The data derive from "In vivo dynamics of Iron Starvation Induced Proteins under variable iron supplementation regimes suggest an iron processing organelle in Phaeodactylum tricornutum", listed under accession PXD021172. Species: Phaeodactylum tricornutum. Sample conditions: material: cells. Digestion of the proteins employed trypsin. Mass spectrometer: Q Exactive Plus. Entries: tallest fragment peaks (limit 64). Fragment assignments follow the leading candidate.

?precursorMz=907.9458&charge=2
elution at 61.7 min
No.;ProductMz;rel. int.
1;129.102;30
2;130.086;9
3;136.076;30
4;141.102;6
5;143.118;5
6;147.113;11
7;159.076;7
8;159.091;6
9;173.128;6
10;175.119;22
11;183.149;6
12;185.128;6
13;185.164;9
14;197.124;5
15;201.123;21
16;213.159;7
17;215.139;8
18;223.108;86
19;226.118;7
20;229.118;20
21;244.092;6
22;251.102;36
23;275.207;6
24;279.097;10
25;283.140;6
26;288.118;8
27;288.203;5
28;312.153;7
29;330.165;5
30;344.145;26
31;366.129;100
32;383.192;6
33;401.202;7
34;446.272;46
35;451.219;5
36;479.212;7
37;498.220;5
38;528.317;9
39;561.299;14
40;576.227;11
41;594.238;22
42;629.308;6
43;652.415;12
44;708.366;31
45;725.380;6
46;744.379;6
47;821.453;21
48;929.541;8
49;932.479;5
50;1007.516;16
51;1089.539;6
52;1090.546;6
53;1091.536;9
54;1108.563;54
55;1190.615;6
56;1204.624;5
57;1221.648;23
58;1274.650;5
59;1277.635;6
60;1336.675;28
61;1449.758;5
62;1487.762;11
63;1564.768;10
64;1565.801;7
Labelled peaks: 129.102 -> y1-18 | 130.086 -> y1-17 | 136.076 -> immonium Y | 147.113 -> y1 | 201.123 -> internal DL-28 | 215.139 -> internal IT | 223.108 -> a2 | 229.118 -> internal DL | 251.102 -> b2 | 275.207 -> y2 | 279.097 -> internal YD | 288.118 -> internal TE(cam) | 312.153 -> internal DIT-18 | 330.165 -> internal DIT | 344.145 -> internal DLD | 366.129 -> b3 | 383.192 -> internal ITE(cam)-18 | 401.202 -> internal ITE(cam) | 446.272 -> y4 | 451.219 -> a4 | 479.212 -> b4 | 561.299 -> y5 | 576.227 -> b5-18 | 594.238 -> b5 | 708.366 -> y6 | 725.380 -> y12^2+ | 821.453 -> y7 | 1007.516 -> y8 | 1090.546 -> y9-18 | 1091.536 -> y9-17 | 1108.563 -> y9 | 1204.624 -> y10-17 | 1221.648 -> y10 | 1336.675 -> y11 | 1449.758 -> y12
Call: SYDLDITE(cam)IFDGNKK [highly likely]
Modifications: carbamidomethylation on E8
Explained intensity: 78%
Backbone bonds with an ion: 12 of 14
Measured neutral mass: 1813.877 Da